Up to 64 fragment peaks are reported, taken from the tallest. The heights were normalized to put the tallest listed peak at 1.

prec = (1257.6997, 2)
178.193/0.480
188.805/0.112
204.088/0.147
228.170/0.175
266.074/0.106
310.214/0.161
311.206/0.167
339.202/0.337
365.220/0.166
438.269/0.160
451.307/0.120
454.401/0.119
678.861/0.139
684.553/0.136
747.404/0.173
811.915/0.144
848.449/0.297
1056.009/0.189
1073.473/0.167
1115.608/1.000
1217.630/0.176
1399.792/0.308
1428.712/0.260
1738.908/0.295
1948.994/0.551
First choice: GAPLVKPLPVNPTDPAVTGPDIFAK
Estimated probability: 0.90
Next best: nothing close
Mods: none | Theoretical neutral mass: 2513.3894 Da | Precursor error: -1.8 ppm | Intensity explained: 58% | Bonds covered: 8 of 24 | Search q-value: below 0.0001 | Source protein: Tyrosine-protein phosphatase non-receptor type 23 (PTPN23, Q9H3S7) | Protein positions: 335-359 | Taxon: Homo sapiens | Order not shown by the fragments: G1-L4, K6-L8, P9-N11, P12-D14, P15-V17, G19-I22, F23-K25
Peak assignments:
178.193/0.480 "unknown"
188.805/0.112 "unknown"
204.088/0.147 "unknown"
228.170/0.175 "internal VK"
266.074/0.106 "unknown"
310.214/0.161 "internal PLV"
311.206/0.167 "a4"
339.202/0.337 "b4"
365.220/0.166 "y3"
438.269/0.160 "b5"
451.307/0.120 "unknown"
454.401/0.119 "unknown"
678.861/0.139 "unknown"
684.553/0.136 "unknown"
747.404/0.173 "y7"
811.915/0.144 "unknown"
848.449/0.297 "y8"
1056.009/0.189 "unknown"
1073.473/0.167 "unknown"
1115.608/1.000 "y11"
1217.630/0.176 "unknown"
1399.792/0.308 "b14"
1428.712/0.260 "y14"
1738.908/0.295 "y17"
1948.994/0.551 "unknown"

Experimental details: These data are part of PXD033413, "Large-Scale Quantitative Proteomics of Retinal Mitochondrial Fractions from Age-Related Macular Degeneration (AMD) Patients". The material is from Homo sapiens. Conditions of this sample: material: retinal pigment epithelium, organelle-enriched fraction; clinical group: early AMD (Minnesota Grading System stage 2). Enzymatic digestion was performed using trypsin. Tandem mass spectra were obtained on Orbitrap Fusion Lumos.